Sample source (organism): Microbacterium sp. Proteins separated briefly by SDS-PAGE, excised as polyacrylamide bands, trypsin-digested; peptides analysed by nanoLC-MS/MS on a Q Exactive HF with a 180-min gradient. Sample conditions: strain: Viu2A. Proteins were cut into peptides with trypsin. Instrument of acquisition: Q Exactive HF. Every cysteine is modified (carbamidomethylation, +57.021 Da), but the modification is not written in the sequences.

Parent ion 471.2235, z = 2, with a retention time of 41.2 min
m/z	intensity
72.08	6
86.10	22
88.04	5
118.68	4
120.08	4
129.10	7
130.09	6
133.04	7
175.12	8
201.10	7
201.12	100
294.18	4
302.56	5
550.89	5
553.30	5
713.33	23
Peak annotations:
y2	294.18
y5	553.30
y6	713.33
y1-18	129.10
y1-17	130.09
a1	88.04
a2	201.12
imm. L/I	86.10
imm. F	120.08
imm. C(cam)	133.04
Likeliest peptide: DICGTTFK [90%]
Molecular formula: C40H64N10O14S
Monoisotopic mass: 940.4324 Da
Error: +0.0 ppm
Matched intensity: 85%
Backbone bonds with an ion: 3 of 7
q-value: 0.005
Residues whose order the peaks leave open: D1-I2, G4-T6, F7-K8